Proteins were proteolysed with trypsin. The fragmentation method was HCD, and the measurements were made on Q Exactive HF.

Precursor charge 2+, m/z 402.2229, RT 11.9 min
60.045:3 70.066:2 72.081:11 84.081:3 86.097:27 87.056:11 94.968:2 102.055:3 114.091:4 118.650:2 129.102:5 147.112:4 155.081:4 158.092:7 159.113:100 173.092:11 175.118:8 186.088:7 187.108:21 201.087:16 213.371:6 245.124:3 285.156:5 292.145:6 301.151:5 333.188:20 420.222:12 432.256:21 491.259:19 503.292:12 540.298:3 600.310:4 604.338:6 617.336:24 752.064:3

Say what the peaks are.
159.113 a2; 617.336 y6; 432.256 y4; 187.108 b2; 333.188 y3; 503.292 y5; 72.081 V immonium; 87.056 N immonium; 175.118 y1; 186.088 internal NA; 158.092 y1-NH3; 285.156 internal VNA; 301.151 b3; 600.310 y6-NH3; 245.124 y2-NH3; 60.045 a1

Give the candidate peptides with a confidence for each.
{"SVNAVASR": "confident"}

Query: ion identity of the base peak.
The signal at m/z 159.113 corresponds to a2, namely the first 2 residues (SV), charge 1+, minus CO.